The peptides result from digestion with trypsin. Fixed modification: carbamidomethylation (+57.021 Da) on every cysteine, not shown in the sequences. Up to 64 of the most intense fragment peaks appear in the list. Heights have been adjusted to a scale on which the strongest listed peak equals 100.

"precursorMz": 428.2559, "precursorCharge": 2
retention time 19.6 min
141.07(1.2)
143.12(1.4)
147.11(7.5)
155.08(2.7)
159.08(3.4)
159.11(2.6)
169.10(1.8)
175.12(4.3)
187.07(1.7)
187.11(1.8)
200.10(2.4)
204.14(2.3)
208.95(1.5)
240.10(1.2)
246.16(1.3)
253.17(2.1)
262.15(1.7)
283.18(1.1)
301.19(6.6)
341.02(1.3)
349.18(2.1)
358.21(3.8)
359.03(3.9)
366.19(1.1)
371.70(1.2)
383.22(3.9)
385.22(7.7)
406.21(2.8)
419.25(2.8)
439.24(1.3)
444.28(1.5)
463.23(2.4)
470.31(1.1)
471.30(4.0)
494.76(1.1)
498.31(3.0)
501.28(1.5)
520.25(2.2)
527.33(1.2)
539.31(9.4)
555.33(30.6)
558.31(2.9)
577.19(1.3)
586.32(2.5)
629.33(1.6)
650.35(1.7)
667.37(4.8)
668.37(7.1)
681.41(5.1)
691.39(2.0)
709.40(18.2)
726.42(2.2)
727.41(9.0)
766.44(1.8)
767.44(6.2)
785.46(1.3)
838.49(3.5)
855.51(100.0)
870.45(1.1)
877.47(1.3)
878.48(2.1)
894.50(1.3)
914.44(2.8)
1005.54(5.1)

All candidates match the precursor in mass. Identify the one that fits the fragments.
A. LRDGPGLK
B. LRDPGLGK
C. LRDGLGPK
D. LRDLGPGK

Answer: D (LRDLGPGK). Looking at matched b and y ions, we get 5 for A, 6 for B, 7 for C and 10 for D.

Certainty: almost certain, 99%
Fragment assignments:
147.11 → y1 +K
204.14 → y2 +G
301.19 → y3 +P
358.21 → y4 +G
471.30 → y5 +L
586.32 → y6 +D
385.22 → b3 +LRD
498.31 → b4 +L
555.33 → b5 +G
709.40 → b7 +PG
187.11 → y2-NH3
283.18 → y3-H2O
253.17 → b2-NH3
691.39 → b7-H2O
470.31 → a4
527.33 → a5
681.41 → a7
419.25 → precursor-H2O++
855.51 → precursor
Likely interfering peptide: VSAQQVQGVHAR/3 at m/z 427.23, with y1 175.12, y2 246.16, y3 383.22, y5 539.31, y6 667.37, y7 766.44, y8 894.50